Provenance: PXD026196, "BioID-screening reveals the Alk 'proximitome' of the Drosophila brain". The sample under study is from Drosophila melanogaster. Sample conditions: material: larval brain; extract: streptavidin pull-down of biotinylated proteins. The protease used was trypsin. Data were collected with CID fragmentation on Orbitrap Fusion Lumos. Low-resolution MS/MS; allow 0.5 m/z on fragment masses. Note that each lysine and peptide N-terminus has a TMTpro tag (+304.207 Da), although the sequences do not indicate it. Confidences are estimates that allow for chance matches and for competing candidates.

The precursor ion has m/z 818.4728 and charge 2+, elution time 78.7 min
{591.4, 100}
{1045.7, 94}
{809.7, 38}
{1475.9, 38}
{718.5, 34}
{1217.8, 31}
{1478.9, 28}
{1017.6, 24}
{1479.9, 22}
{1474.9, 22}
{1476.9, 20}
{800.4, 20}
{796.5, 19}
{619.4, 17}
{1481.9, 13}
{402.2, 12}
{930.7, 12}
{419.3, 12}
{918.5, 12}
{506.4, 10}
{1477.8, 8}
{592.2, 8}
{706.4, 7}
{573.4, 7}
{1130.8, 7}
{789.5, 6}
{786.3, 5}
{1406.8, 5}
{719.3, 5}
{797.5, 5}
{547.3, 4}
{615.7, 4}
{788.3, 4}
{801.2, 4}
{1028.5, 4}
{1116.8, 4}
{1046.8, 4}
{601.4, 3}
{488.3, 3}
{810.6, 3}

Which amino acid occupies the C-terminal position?
Arginine (R)

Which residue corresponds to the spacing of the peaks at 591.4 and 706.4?
The observed gap, 115.0, agrees with the residue mass of aspartate (D), 115.0.

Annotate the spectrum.
402.2 (y3-17); 419.3 (y3 or b1); 488.3 (b2-18); 506.4 (b2); 573.4 (y5-18); 591.4 (y5); 592.2 (y5 iso1); 601.4 (b3-18); 619.4 (b3); 706.4 (y6); 718.5 (b4); 719.3 (b4 iso1); 789.5 (a5); 809.7 (prec-18(2+)); 918.5 (y8); 930.7 (b6); 1017.6 (y9); 1028.5 (b7-17); 1045.7 (b7); 1046.8 (b7 iso1); 1116.8 (b8); 1130.8 (y10); 1217.8 (y11)

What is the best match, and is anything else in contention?
NSIVVIDATPFR (confidence 99%)

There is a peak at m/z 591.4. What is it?
At m/z 591.4 the ion is y5, which denotes the last 5 residues (ATPFR), charge 1+.

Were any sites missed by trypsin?
Count: 0.

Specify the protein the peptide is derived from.
Small ribosomal subunit protein eS8 (RpS8, Q8MLY8), residues 99 to 110.